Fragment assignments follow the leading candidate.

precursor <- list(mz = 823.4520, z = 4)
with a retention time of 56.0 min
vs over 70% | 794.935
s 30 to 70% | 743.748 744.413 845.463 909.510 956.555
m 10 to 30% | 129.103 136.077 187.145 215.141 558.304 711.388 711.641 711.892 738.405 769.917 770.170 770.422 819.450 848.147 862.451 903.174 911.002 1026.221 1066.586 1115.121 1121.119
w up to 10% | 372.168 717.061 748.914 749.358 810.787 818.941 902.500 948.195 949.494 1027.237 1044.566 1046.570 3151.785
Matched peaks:
| m/z | ion |
|---|---|
| 558.304 | y6 |
| 794.935 | y15^2 |
| 845.463 | y16^2 |
| 909.510 | y17^2 |
| 1066.586 | y20^2 |
| 711.388 | y20^3 |
| 1115.121 | y21^2 |
| 743.748 | y21^3 |
| 848.147 | y24^3 |
| 902.500 | y25^3 |
| 948.195 | y26^3 |
| 1026.221 | y28^3 |
| 769.917 | y28^4 |
| 215.141 | b2 |
| 749.358 | b6 |
| 862.451 | b7 |
| 949.494 | b8 |
| 810.787 | b21^3 |
| 1044.566 | b9-18 |
| 187.145 | a2 |
| 818.941 | precursor-18^4 |
| 372.168 | internal-SFH |
| 136.077 | Y immonium |
| 770.170 | y28^4 iso1 |
| 770.422 | y28^4 iso2 |
Best match: TISFHYLSLPSNLKTPITLFRMATASAPGR (confidence 90%)
Molecular formula: C150H240N40O41S
Precursor mass error: +4.4 ppm
Share of listed intensity explained: 70%
From protein: Fibulin-7 (FBLN7, Q53RD9)
Residues: 336-365

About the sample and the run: The sample was sourced from Homo sapiens. Digested with trypsin. Fragmented by HCD.